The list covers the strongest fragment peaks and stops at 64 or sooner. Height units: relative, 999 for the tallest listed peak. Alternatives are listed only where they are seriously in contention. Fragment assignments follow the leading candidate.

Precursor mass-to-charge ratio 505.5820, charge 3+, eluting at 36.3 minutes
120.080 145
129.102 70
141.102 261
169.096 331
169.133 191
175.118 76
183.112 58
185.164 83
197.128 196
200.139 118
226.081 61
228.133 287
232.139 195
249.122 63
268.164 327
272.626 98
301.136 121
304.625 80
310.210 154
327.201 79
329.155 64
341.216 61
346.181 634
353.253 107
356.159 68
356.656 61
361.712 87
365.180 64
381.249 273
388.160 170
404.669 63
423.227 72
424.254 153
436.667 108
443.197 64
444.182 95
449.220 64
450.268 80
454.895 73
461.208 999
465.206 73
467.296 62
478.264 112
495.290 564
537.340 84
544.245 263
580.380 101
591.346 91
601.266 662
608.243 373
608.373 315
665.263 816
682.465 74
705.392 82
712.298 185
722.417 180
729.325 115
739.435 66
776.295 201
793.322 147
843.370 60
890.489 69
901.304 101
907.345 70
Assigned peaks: y1 +R at 175.118, y2 +G at 232.139, y3 +N at 346.181, y4 +D at 461.208, y5 +M[+15.9949] at 608.243, y5^2+ at 304.625, y6 +G at 665.263, y7 +Q at 793.322, b2 +AP at 169.096, b3 +V at 268.164, b4 +L at 381.249, b5 +N at 495.290, b6 +L at 608.373, b7 +N at 722.417, y3-17 at 329.155, y4-18 at 443.197, y4-17 at 444.182, y5-64 at 544.245, y5-64^2+ at 272.626, y6-64 at 601.266, y7-64 at 729.325, y7-17 at 776.295, y7-18^2+ at 388.160, y8-64 at 843.370, b5-17 at 478.264, b6-17 at 591.346, b7-17 at 705.392, a2 at 141.102, a4 at 353.253, a5 at 467.296, a6 at 580.380, PV-28 internal at 169.133, PV internal at 197.128, LN-28 internal at 200.139, LN internal at 228.133, PVL internal at 310.210, VLN internal at 327.201, LNL internal at 341.216, PVLN internal at 424.254, PVLNL internal at 537.340
Candidate sequences:
- APVLNLNQGM[+15.9949]DNGR [confident, 99%]
Modified residues: oxidation on M10; Chemical formula: C61H103N21O22S; Explained intensity: 82%; Bond coverage: 12 of 13; Protein: Starch-binding domain-containing protein 1 (STBD1, O95210); Position in protein: 223-236; Taxon: Homo sapiens; Order not fixed by the main ion series: A1-P2

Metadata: The specimen is from Homo sapiens. Digest: trypsin. The spectra were recorded with HCD fragmentation.